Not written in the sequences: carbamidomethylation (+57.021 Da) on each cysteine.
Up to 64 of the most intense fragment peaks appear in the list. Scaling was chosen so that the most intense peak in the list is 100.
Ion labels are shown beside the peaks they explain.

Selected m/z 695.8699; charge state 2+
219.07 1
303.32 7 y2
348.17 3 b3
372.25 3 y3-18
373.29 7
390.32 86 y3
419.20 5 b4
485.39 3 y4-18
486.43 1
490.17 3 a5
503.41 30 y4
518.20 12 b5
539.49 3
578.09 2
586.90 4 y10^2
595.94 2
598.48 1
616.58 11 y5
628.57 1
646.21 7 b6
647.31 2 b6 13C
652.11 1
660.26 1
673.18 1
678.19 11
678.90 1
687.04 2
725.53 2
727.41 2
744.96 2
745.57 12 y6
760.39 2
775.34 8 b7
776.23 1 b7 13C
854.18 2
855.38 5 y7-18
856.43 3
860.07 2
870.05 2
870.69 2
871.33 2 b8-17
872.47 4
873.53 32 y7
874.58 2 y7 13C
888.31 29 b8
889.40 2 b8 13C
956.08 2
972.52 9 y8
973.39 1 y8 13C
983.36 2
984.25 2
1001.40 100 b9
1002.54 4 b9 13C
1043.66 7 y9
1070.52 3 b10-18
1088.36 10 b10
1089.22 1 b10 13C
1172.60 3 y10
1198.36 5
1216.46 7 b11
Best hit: AFEAVQELLSQR
How sure: almost certain
PTMs: none
Calculated mass: 1389.7252 Da
Precursor mass error: +0.0 ppm
Backbone bonds with an ion: 10 of 11
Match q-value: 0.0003
Measured neutral mass: 1389.725 Da
Stretches of unproven order: A1-F2

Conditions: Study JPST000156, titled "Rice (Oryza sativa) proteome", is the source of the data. Sample organism: Oryza sativa. Recorded for this sample: material: undifferentiated cultured cells; extract: tryptic digest. Proteins were proteolysed with trypsin. Instrument: LTQ Orbitrap. Low-resolution MS/MS; allow 0.5 m/z on fragment masses.